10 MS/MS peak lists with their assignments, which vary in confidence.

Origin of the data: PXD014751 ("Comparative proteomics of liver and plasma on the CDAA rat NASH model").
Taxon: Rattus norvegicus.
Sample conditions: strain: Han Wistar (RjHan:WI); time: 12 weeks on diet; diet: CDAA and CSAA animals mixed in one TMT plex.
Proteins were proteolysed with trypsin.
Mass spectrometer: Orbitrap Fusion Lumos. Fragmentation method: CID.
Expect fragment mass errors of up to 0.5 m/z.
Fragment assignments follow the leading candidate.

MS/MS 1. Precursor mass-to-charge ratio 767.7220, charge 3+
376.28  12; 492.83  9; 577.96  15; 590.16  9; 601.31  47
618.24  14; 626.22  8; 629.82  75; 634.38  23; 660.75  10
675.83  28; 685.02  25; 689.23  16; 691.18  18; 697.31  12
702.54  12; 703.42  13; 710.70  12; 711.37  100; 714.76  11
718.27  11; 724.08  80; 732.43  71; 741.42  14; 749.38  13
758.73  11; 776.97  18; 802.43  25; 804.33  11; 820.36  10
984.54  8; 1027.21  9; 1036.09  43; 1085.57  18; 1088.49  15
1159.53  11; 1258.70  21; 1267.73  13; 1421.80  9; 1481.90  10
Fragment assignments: {"492.83": "b(7)++", "577.96": "b(9)++", "634.38": "b(10)++", "675.83": "b(11)-H2O++", "685.02": "b(11)++", "732.43": "b(12)-H2O++", "741.42": "b(12)++", "749.38": "y(6)", "776.97": "b(13)++", "802.43": "y(7)-H2O", "820.36": "y(7)", "984.54": "b(7)", "1027.21": "b(17)-H2O++", "1036.09": "b(17)++", "1085.57": "b(18)++", "1267.73": "b(10)", "1481.90": "b(12)"}
Assignment: (+229.16)-SNPENNVGLITLANDC(+57.02)EVL
Certainty: low, 60%
Other possibilities: none of these (low, 40%)
Precursor neutral mass: 2300.144 Da

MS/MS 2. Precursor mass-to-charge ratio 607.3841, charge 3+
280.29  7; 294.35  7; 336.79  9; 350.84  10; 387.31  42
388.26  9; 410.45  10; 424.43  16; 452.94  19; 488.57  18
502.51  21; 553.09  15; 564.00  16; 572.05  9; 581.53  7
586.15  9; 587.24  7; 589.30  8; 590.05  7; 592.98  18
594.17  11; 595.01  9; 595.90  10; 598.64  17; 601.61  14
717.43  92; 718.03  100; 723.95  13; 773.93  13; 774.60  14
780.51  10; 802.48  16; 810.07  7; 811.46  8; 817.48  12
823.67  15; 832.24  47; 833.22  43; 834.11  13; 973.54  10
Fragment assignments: {"294.35": "b(1)++", "350.84": "b(2)++", "387.31": "y(3)", "388.26": "y(3) isotope", "424.43": "b(3)++", "452.94": "b(4)++", "502.51": "y(4) or b(5)++", "553.09": "b(6)++", "601.61": "p-H2O+++", "717.43": "b(9)++", "773.93": "b(10)++", "817.48": "y(7)", "823.67": "b(11)++", "973.54": "y(9)"}
Assignment: (+229.16)-K(+229.16)IFGVTTLDIVR
Certainty: high, 99%
Precursor neutral mass: 1819.130 Da

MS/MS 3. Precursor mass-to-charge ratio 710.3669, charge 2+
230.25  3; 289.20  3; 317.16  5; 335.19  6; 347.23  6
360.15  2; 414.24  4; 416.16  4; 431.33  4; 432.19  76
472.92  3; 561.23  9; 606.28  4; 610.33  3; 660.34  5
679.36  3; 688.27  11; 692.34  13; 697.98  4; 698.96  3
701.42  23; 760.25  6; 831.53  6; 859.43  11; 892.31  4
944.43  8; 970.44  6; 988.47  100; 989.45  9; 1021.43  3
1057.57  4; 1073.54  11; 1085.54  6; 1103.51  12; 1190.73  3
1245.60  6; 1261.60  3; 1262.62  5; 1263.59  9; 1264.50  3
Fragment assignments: {"289.20": "a(1)", "317.16": "b(1)", "347.23": "y(3)", "414.24": "b(2)-H2O", "432.19": "b(2)", "561.23": "b(3)", "660.34": "y(6)", "701.42": "p-H2O++", "760.25": "b(5)", "859.43": "y(8)", "944.43": "b(7)", "970.44": "y(9)-H2O", "988.47": "y(9)", "989.45": "y(9) isotope", "1073.54": "b(8)", "1085.54": "y(10)-H2O", "1103.51": "y(10)", "1245.60": "b(10)"}
Assignment: (+229.16)-SN(+0.98)EAQAIETAR
Certainty: high, 98%
Precursor neutral mass: 1418.719 Da

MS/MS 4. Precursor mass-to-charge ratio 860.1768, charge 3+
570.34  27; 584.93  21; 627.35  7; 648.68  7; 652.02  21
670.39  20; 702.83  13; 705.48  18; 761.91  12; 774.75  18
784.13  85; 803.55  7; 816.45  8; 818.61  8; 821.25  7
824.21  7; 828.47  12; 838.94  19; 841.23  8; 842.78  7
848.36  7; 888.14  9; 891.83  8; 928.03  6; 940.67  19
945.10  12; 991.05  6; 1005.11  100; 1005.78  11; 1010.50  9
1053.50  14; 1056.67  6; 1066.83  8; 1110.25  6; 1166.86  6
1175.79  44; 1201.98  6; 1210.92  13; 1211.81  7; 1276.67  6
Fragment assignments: {"570.34": "y(5)", "584.93": "b(7)++", "702.83": "b(13)+++", "705.48": "b(9)++", "761.91": "b(10)++", "784.13": "b(15)+++", "842.78": "b(4)", "940.67": "b(11)++", "1005.11": "b(12)++", "1053.50": "b(6) or b(13)++", "1056.67": "y(7)", "1166.86": "b(15)-H2O++", "1175.79": "b(15)++"}
Assignment: (+229.16)-TGK(+229.16)PNPDQLLK(+229.16)EPPFPL
Certainty: high, 99%
Taxon: Rattus norvegicus | Precursor neutral mass: 2577.509 Da

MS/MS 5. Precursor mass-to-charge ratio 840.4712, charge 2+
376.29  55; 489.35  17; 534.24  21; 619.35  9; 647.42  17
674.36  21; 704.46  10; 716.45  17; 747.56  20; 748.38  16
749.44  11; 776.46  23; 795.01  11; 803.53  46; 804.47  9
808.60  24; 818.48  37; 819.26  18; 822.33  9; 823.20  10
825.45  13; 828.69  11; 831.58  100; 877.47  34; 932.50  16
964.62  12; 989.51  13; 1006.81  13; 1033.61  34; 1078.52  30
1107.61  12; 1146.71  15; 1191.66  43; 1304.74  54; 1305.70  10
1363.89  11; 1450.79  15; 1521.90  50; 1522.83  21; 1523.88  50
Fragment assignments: {"376.29": "y(1)", "489.35": "y(2)", "534.24": "b(3)", "619.35": "a(4)", "647.42": "b(4)", "716.45": "y(4)", "803.53": "y(5)", "804.47": "y(5) isotope", "831.58": "p-H2O++", "877.47": "b(6)", "932.50": "y(6)", "1033.61": "y(7)", "1078.52": "b(8)", "1146.71": "y(8)", "1191.66": "b(9)", "1304.74": "b(10)", "1305.70": "b(10) isotope", "1363.89": "y(10)"}
Assignment: (+229.16)-SGC(+57.02)LTESNLIK(+229.16)
Certainty: high, 99%
Taxon: Rattus norvegicus | Precursor neutral mass: 1678.928 Da

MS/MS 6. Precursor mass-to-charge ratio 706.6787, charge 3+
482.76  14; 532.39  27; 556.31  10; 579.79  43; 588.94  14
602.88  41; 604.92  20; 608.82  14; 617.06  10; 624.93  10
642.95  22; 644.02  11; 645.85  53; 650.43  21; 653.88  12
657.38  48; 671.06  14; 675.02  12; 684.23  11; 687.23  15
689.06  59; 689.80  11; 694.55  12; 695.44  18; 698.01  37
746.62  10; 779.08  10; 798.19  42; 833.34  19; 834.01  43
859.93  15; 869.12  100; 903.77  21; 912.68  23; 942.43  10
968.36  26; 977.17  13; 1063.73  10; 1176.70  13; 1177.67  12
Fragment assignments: {"579.79": "b(9)-H2O++", "588.94": "b(9)++", "798.19": "b(13)++", "833.34": "b(14)++", "859.93": "b(15)-H2O++", "869.12": "b(15)++", "912.68": "b(16)++", "942.43": "y(9)", "977.17": "b(17)++", "1063.73": "b(8)", "1176.70": "b(9)", "1177.67": "b(9) isotope"}
Assignment: (+229.16)-AGYTDQVVIGM(+15.99)DVAASEF
Certainty: low, 60%
Other possibilities: none of these (low, 40%)
Precursor neutral mass: 2117.014 Da

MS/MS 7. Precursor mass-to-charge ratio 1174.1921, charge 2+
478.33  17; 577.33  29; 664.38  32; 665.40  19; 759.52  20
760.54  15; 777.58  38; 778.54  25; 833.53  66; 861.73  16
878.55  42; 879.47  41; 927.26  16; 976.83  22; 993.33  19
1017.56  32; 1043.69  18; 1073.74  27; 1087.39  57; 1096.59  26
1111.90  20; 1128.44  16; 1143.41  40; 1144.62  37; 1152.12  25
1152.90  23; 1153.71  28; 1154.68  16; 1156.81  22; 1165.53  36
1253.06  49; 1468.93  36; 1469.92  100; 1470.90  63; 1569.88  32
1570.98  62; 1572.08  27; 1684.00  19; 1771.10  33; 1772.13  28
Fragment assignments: {"478.33": "b(2)", "577.33": "b(3)", "664.38": "b(4)", "665.40": "b(4) isotope", "759.52": "b(5)-H2O", "777.58": "b(5)", "878.55": "b(6)", "1153.71": "y(9)-H2O", "1165.53": "p-NH3++", "1468.93": "y(12)", "1569.88": "y(13)"}
Assignment: (+229.16)-TFVSITPAEVGVLVGK(+229.16)DR via the M+1 peak
Certainty: fairly high, 90%
Taxon: Rattus norvegicus | Precursor neutral mass: 2346.370 Da (M+1 peak)

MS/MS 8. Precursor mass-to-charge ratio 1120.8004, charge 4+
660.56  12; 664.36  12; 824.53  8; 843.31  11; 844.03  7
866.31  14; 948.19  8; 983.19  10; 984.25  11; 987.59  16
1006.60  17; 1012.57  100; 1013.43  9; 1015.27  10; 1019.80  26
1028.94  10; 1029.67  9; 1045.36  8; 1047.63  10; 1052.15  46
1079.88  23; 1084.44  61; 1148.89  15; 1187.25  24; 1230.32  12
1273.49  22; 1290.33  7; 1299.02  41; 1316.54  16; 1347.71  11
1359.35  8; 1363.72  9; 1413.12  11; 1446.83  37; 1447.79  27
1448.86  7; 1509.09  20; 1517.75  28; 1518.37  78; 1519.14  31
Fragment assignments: {"664.36": "b(4)", "824.53": "b(5)", "866.31": "y(20)+++", "1012.57": "y(24)+++", "1045.36": "y(25)+++", "1299.02": "y(20)++", "1347.71": "b(10)", "1413.12": "y(22)++", "1446.83": "b(11)", "1447.79": "b(11) isotope", "1517.75": "y(24)++"}
Assignment: (+229.16)-YASIC(+57.02)QQN(-17.03)GLVPIVEPEVLPDGDHDLEHC(+57.02)QYVSEK(+229.16)
Certainty: very low, 30%
Other possibilities: none of these (medium, 70%)
Precursor neutral mass: 4479.172 Da

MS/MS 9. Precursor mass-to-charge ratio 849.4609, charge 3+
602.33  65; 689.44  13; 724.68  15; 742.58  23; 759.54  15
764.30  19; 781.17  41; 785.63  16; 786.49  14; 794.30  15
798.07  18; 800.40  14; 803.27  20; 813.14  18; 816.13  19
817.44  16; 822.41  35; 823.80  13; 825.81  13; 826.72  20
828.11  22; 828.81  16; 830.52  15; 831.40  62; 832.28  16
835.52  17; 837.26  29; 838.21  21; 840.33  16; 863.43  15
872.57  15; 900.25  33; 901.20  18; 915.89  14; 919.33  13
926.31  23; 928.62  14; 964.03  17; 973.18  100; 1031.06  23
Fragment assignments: {"602.33": "y(3)", "689.44": "y(4)", "759.54": "b(13)++", "803.27": "y(5)", "872.57": "b(15)++", "973.18": "b(17)++"}
Assignment: LGLALNFSVFYYEILNSPEK(+229.16)
Certainty: fairly high, 85%
Other possibilities: none of these (very low, 15%)
Precursor neutral mass: 2545.361 Da

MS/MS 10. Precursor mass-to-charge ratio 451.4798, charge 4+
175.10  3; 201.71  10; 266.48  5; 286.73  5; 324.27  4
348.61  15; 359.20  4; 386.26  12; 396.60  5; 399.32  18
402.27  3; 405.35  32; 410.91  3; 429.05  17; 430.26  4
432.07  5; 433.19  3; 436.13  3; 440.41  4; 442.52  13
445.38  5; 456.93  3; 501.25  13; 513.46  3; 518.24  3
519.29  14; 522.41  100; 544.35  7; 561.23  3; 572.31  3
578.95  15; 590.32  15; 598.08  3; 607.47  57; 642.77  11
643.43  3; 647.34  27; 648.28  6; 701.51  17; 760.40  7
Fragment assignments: {"175.10": "y(1)", "201.71": "y(3)++", "348.61": "y(8)+++", "386.26": "y(9)+++", "399.32": "y(6)++ or y(10)-H2O+++", "402.27": "y(3)", "405.35": "y(10)+++", "429.05": "y(11)+++", "456.93": "y(7)++", "501.25": "b(3)-H2O", "519.29": "b(3)", "522.41": "y(8)++", "578.95": "y(9)++", "590.32": "b(4)", "607.47": "y(10)++", "642.77": "y(11)++", "647.34": "b(5)", "648.28": "b(5) isotope", "701.51": "b(11)++", "760.40": "b(6)"}
Assignment: (+229.16)-TTSAGIMDHEEARR
Certainty: high, 99%
Precursor neutral mass: 1801.890 Da